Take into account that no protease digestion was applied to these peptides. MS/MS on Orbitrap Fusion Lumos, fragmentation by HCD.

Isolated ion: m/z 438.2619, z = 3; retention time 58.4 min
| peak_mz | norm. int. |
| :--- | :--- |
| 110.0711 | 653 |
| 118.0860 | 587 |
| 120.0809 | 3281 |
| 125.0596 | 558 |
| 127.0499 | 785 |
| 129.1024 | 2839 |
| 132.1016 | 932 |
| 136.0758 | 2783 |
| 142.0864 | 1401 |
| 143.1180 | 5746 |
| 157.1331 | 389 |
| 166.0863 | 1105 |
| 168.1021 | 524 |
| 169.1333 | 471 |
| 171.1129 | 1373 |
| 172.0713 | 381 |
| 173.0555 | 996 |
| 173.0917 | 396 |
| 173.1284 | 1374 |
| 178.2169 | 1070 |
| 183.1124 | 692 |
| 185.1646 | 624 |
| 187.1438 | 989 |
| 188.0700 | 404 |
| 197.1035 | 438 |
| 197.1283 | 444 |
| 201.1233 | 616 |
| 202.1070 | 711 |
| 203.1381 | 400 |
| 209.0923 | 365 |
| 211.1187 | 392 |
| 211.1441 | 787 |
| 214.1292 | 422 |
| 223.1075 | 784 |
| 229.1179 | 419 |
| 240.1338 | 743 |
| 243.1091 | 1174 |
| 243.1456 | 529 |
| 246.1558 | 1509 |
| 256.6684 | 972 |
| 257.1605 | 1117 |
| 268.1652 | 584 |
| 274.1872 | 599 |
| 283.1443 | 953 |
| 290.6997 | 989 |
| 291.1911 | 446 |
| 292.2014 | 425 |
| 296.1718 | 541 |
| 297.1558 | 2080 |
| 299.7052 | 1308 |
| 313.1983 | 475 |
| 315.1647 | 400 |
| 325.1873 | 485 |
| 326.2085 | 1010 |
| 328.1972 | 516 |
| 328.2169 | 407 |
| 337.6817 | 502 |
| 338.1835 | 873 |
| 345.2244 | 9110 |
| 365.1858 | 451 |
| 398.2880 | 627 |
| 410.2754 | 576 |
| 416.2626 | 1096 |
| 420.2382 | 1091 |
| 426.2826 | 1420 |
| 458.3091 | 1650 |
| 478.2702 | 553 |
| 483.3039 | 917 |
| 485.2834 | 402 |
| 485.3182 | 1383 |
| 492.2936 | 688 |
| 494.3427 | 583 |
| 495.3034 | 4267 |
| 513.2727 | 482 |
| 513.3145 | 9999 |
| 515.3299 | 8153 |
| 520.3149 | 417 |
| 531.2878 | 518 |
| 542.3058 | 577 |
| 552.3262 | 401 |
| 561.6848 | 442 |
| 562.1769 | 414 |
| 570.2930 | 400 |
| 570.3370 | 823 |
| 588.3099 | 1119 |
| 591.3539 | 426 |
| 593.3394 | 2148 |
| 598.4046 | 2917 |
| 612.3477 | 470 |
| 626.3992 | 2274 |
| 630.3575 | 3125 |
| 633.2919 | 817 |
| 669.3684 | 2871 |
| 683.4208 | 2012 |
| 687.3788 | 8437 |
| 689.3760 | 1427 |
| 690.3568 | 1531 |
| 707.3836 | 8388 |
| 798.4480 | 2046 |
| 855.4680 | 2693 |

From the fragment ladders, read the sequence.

Precursor at m/z 438.2619 and 3+, hence neutral mass 1311.764 Da.

Starting from water plus a proton (19.018), the y series reads from the C-terminus:
y1 118.0860: +99.0682 = V
y2 274.1872: +156.1012 = R
y3 345.2244: +71.0372 = A
y4 458.3091: +113.0847 = L/I
y5 515.3299: +57.0208 = G
y6 630.3575: +115.0276 = D
y7 687.3788: +57.0213 = G
MH+ minus the last y ion: 625.39 = residues left unassigned

Take a proton (1.007) as the start and read the b series from the N-terminus:
b2 214.1292: +213.1219 = a gap consistent with G + R, or N + V
b3 313.1983: +99.0691 = V
b4 426.2826: +113.0843 = L/I
b5 513.3145: +87.0319 = S
b6 626.3992: +113.0847 = L/I
b7 683.4208: +57.0216 = G
b8 798.4480: +115.0272 = D
b9 855.4680: +57.0200 = G

The steps fix (213.1219 Da)VLSLGDGLARV, where a mass stands for residues that they leave open. Read L as L or I.

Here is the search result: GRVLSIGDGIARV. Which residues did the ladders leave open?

213.1219: GR, 213.123 by calculation
Its calculated mass is 1311.762 Da, and the precursor gives 1311.764.

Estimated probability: 0.99
Fragment assignments: 118.0860 y1 | 143.1180 int IG-CO | 171.1129 int IG | 173.0555 int GD | 173.1284 int LS-CO | 183.1124 int LS-H2O | 197.1035 b2-NH3 | 201.1233 int LS | 214.1292 b2 | 257.1605 b5++ | 274.1872 y2 | 296.1718 b3-NH3 | 313.1983 b3 | 328.1972 y3-NH3 | 345.2244 y3 | 398.2880 a4 | 426.2826 b4 | 458.3091 y4 | 485.3182 a5 | 495.3034 b5-H2O | 513.3145 b5 | 515.3299 y5 | 598.4046 a6 | 612.3477 y6-H2O | 626.3992 b6 | 630.3575 y6 | 669.3684 y7-H2O | 683.4208 b7 | 687.3788 y7 | 798.4480 b8 | 855.4680 b9